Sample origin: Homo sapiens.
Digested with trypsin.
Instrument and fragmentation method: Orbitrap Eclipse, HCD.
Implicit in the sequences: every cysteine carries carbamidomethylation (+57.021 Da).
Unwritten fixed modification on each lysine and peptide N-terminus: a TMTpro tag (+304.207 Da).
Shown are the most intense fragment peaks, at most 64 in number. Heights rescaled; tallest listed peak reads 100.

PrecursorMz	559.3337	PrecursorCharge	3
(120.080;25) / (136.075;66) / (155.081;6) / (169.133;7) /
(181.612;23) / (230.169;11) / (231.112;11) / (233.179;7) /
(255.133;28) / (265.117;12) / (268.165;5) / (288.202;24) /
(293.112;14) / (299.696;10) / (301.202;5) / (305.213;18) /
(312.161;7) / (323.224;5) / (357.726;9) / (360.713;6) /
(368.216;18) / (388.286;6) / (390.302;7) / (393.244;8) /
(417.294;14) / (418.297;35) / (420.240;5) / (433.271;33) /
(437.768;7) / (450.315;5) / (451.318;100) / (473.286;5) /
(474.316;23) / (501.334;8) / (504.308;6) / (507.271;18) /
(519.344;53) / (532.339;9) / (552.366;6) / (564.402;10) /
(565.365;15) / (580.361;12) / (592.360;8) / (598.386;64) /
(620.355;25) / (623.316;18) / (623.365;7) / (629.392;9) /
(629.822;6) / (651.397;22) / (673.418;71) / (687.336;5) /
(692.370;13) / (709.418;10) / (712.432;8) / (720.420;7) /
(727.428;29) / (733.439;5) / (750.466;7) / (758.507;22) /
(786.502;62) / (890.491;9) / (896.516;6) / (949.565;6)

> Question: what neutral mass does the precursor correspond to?
1674.979 Da = 3 × (m/z − 1.00728).

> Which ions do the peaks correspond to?
m/z 451.318: y1
m/z 598.386: y2
m/z 299.696: y2²⁺
m/z 727.428: y3
m/z 890.491: y4
m/z 420.240: y8³⁺
m/z 418.297: b1
m/z 519.344: b2
m/z 673.418: b4
m/z 786.502: b5
m/z 949.565: b6
m/z 709.418: y3-H2O
m/z 501.334: b2-H2O
m/z 390.302: a1
m/z 758.507: a5
m/z 155.081: internal-PG
m/z 265.117: internal-YE-CO
m/z 268.165: internal-PGL
m/z 293.112: internal-YE
m/z 120.080: imm F
m/z 136.075: imm Y
m/z 305.213: whole tag

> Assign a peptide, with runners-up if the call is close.
LTPGLYEFK
ID confidence: very high
Alternatives: nothing close